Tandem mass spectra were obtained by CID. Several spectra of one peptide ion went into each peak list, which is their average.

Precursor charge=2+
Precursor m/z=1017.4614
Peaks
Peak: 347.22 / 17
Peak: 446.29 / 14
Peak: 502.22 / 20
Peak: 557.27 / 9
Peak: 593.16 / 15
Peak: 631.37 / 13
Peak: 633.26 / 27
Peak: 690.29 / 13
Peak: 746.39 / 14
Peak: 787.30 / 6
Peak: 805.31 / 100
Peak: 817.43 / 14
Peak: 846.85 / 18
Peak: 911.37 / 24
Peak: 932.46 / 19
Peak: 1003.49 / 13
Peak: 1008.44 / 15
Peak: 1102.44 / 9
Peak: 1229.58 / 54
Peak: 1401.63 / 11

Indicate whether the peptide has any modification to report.
Yes; carbamidomethylation on C4.

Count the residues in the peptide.
A total of 19 residues.

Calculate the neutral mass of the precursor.
The value is 2032.908 Da, the product of (m/z − 1.00728) and 2.

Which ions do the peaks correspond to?
y3 = 347.22; y4 = 446.29; y6 = 631.37; y7 = 746.39; y8 = 817.43; y9 = 932.46; y10 = 1003.49; y12 = 1229.58; y14 = 1401.63; y16²⁺ = 846.85; y17²⁺ = 911.37; b4 = 502.22; b5 = 633.26; b6 = 690.29; b7 = 805.31; b10 = 1102.44; b7-H2O = 787.30; precursor-H2O²⁺ = 1008.44

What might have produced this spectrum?
VLEC(+57.02)MGDPEADADNAVLSK (prob. 99%)

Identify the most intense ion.
The annotation at m/z 805.31 is b7, which stands for the first 7 residues (VLECMGD), charge 1+.